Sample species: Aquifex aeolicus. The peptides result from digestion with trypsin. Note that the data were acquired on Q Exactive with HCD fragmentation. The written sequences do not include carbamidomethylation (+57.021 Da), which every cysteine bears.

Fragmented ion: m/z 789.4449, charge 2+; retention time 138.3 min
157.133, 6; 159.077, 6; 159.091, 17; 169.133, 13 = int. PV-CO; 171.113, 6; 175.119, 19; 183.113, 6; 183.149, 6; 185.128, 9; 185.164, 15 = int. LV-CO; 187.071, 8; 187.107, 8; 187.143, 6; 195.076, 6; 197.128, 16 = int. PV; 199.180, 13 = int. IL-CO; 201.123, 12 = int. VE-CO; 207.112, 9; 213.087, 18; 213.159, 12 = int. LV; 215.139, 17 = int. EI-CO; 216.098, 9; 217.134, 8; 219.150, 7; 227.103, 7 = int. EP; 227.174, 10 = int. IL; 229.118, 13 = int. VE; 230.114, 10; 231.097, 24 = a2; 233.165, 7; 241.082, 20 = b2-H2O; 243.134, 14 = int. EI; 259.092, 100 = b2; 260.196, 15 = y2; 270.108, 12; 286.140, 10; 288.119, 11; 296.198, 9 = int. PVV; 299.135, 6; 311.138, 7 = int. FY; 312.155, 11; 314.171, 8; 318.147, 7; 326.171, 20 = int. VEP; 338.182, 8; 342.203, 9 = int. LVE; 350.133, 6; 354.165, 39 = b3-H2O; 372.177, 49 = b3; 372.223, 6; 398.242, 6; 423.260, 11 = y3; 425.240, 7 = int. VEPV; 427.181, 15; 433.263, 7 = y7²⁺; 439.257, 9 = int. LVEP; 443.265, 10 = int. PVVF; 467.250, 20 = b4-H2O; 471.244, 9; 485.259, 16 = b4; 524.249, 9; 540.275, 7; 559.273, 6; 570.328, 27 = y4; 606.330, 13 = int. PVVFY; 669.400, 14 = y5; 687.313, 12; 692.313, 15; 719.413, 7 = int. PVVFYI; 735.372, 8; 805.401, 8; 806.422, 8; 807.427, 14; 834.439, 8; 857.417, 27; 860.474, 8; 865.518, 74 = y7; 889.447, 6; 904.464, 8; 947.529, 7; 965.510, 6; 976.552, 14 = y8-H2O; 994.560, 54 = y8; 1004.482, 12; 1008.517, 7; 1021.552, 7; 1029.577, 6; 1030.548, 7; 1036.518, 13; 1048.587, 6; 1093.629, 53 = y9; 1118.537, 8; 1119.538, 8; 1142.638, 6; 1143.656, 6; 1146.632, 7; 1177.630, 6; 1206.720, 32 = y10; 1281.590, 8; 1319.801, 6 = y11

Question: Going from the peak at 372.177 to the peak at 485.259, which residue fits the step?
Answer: The gap is 113.082, which matches leucine or isoleucine (L/I), residue mass 113.084.

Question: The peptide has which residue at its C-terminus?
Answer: Lysine, i.e. K.

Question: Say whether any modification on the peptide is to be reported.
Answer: No reportable modification.

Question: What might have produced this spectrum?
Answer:
1) EEILVEPVVFYIK 0.99

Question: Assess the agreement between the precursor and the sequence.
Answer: theoretical_mz=789.4449; error=0.0 ppm.